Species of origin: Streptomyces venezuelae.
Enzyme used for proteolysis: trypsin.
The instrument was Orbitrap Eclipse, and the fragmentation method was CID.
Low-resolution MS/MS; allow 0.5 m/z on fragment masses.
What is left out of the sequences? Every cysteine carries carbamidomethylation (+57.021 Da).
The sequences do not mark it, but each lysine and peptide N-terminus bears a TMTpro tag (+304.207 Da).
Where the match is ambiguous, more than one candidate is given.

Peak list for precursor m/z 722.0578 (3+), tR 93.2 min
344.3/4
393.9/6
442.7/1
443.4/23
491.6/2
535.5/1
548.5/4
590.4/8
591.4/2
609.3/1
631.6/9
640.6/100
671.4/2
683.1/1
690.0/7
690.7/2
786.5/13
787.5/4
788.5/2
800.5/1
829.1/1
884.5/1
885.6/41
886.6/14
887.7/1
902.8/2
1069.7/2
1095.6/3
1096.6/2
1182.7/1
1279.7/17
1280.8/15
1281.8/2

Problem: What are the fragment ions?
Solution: 671.4 [y5+]; 800.5 [y6+]; 1095.6 [y9+]; 548.5 [y9++]; 1182.7 [y10+]; 1279.7 [y11+]; 640.6 [y11++]; 690.0 [y12++]; 590.4 [b3+]; 786.5 [b5+]; 393.9 [b5++]; 885.6 [b6+]; 443.4 [b6++]; 1069.7 [b8+]; 631.6 [y11-H2O++]; 591.4 [b3+ isotope]; 787.5 [b5+ isotope]; 886.6 [b6+ isotope]; 1096.6 [y9+ isotope]; 1280.8 [y11+ isotope]

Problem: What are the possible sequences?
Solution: GEVPVVPSPVVEYFEGR - 0.99

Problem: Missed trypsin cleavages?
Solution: None present.